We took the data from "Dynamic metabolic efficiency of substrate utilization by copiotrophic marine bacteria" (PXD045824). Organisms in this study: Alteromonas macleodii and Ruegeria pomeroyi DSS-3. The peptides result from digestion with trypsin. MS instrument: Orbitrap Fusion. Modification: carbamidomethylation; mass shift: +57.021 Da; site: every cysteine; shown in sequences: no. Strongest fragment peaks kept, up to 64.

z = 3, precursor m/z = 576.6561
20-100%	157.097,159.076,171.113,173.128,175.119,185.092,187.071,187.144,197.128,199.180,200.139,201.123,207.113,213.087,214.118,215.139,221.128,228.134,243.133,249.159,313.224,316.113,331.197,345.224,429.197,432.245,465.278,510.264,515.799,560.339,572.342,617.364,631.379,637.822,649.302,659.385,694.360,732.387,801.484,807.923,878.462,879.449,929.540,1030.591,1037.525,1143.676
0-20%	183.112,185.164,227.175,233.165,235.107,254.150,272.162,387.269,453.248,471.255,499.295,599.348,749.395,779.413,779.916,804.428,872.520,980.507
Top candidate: GVGEELITGAGLAKPSTK (confident, 99%)
Monoisotopic mass: 1726.9465 Da
Bond coverage: 10 of 17
Protein: DNA primase (dnaG, Q5LSL8)
Protein's organism: Ruegeria pomeroyi
Precursor neutral mass: 1726.946 Da
Stretches of unproven order: G1-V2, E4-L6, G11-L12, P15-K18
Fragment assignments: 157.097 is b2, 214.118 is b3, 272.162 is y5-NH3^2, 313.224 is LAK internal, 316.113 is GEE internal, 429.197 is GEEL internal, 432.245 is y4, 465.278 is y10^2, 515.799 is y11^2, 560.339 is y5, 572.342 is y12^2, 631.379 is y6, 732.387 is b16-NH3^2, 801.484 is y8, 872.520 is y9, 929.540 is y10, 1030.591 is y11, 1143.676 is y12
Likely interfering peptide: IGTFDTELVR (2+, m/z 575.81): 171.113 is b2, 175.119 is y1, 387.269 is y3, 617.364 is y5, 980.507 is y8, 1037.525 is y9